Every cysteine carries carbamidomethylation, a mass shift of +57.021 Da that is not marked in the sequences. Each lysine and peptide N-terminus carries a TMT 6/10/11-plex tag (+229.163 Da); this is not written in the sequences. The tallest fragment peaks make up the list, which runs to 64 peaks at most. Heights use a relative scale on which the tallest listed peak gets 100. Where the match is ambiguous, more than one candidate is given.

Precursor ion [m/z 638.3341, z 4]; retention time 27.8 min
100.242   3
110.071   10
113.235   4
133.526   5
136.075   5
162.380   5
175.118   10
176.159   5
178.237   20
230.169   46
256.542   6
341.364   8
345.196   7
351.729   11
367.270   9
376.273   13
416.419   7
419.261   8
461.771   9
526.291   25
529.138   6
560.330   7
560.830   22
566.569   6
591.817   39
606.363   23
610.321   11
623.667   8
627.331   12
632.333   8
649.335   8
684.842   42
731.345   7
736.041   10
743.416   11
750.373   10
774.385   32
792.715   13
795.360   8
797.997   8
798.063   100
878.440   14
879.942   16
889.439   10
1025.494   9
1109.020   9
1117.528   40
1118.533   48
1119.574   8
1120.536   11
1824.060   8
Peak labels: y1 = 376.27; y2++ = 367.27; y6++ = 649.34; y8++ = 750.37; y12+++ = 736.04; b1 = 345.20; b2++ = 351.73; b4++ = 461.77; b5++ = 526.29; b6++ = 591.82; b7++ = 627.33; b8++ = 684.84; Y immonium = 136.08; whole tag = 230.17
ID: DKYGEMADCCEKK (0.99)
PTMs: only the fixed ones
Chemical formula: C97[13C]16H184N22[15N]4O33S3
Monoisotopic mass: 2549.3099 Da
Mass error: -1.0 ppm
Share of listed intensity explained: 32%
Cleavages seen: 9 of 12
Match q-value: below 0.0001
From protein: Albumin (ALB, P49064)
Position in protein: 106-118
Taxon: Felis catus
Precursor neutral mass: 2549.307 Da
Order not fixed by the main ion series: Y3-G4, C9-E11

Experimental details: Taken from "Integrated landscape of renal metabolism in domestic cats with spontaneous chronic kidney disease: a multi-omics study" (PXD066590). Sample from Felis catus. Conditions of this sample: material: kidney medulla. Proteins were cut into peptides with trypsin. MS/MS acquired on Orbitrap Fusion Lumos.